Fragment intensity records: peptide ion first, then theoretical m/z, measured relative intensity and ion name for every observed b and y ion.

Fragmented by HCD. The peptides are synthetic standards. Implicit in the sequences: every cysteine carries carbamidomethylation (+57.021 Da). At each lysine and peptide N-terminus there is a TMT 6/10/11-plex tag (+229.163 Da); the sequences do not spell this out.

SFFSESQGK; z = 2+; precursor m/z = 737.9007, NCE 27
317.2022  0.97 [b1]
376.2757  0.52 [y1]
433.2972  0.86 [y2]
464.2707  0.78 [b2]
561.3558  0.34 [y3]
579.8033  0.04 [y8++]
611.3391  0.64 [b3]
648.3878  1.00 [y4]
698.3711  0.30 [b4]
777.4304  0.31 [y5]
827.4137  0.56 [b5]
864.4624  0.63 [y6]
914.4457  0.15 [b6]
1011.5308  0.38 [y7]
1042.5043  0.21 [b7]
1099.5258  0.08 [b8]
1158.5992  0.26 [y8]

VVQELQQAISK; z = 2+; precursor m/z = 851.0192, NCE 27
329.2386  0.83 [b1]
376.2757  0.50 [y1]
428.3070  0.82 [b2]
463.3078  1.00 [y2]
556.3656  0.47 [b3]
576.3918  0.50 [y3]
647.4290  0.57 [y4]
685.4082  0.60 [b4]
775.4875  0.49 [y5]
798.4922  0.63 [b5]
903.5461  0.61 [y6]
926.5508  0.50 [b6]
1016.6302  0.55 [y7]
1054.6094  0.46 [b7]
1125.6465  0.47 [b8]
1145.6727  0.28 [y8]
1238.7306  0.65 [b9]
1273.7313  0.57 [y9]
1325.7626  0.26 [b10]
1372.7998  0.65 [y10]

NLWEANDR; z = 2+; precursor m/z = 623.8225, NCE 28
175.1190  1.00 [y1]
290.1459  0.04 [y2]
344.2131  0.28 [b1]
404.1888  0.02 [y3]
457.2972  0.31 [b2]
475.2259  0.45 [y4]
604.2686  0.09 [y5]
643.3765  0.24 [b3]
772.4191  0.46 [b4]
790.3478  0.15 [y6]
843.4562  0.13 [b5]
903.4319  0.11 [y7]
957.4991  0.06 [b6]
1072.5261  0.53 [b7]

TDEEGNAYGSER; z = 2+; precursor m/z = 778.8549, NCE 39
175.1190  1.00 [y1]
304.1616  0.10 [y2]
331.2179  0.25 [b1]
391.1936  0.06 [y3]
446.2448  0.94 [b2]
448.2150  0.20 [y4]
575.2874  0.31 [b3]
611.2784  0.14 [y5]
682.3155  0.12 [y6]
704.3300  0.32 [b4]
761.3515  0.28 [b5]
796.3584  0.07 [y7]
853.3799  0.38 [y8]
875.3944  0.48 [b6]
946.4315  0.43 [b7]
982.4225  0.19 [y9]
1109.4949  0.14 [b8]
1111.4651  0.46 [y10]
1166.5164  0.08 [b9]
1226.4919  0.18 [y11]
1253.5483  0.04 [b10]
1382.5909  0.14 [b11]

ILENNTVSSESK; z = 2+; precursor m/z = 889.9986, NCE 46
343.2543  1.00 [b1]
376.2757  0.23 [y1]
456.3383  0.40 [b2]
463.3078  0.25 [y2]
585.3809  0.27 [b3]
592.3503  0.05 [y3]
679.3824  0.08 [y4]
699.4238  0.12 [b4]
766.4144  0.13 [y5]
813.4668  0.14 [b5]
865.4828  0.04 [y6]
914.5145  0.05 [b6]

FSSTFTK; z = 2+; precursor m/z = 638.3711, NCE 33
376.2757  0.78 [y1]
377.2386  1.00 [b1]
464.2707  0.51 [b2]
477.3234  0.53 [y2]
551.3027  0.36 [b3]
624.3918  0.60 [y3]
652.3503  0.47 [b4]
725.4395  0.35 [y4]
799.4188  0.32 [b5]
812.4716  0.44 [y5]
899.5035  0.85 [y6]

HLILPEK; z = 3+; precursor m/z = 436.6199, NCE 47
184.1182  0.04 [b1++]
240.6602  0.01 [b2++]
301.6892  0.03 [y3++]
367.2291  1.00 [b1]
376.2757  0.25 [y1]
480.3132  0.38 [b2]
505.3183  0.19 [y2]
593.3973  0.04 [b3]
602.3711  0.11 [y3]

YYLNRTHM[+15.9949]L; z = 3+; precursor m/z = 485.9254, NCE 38
132.1019  0.07 [y1]
279.1373  0.09 [y2]
393.2336  0.34 [b1]
416.1962  0.01 [y3]
470.2661  0.34 [b5++]
520.7900  0.37 [b6++]
556.2969  0.39 [b2]
589.3194  1.00 [b7++]
662.8371  0.02 [b8++]
669.3809  0.09 [b3]
783.4238  0.04 [b4]
787.3879  0.02 [y6]
1040.5726  0.03 [b6]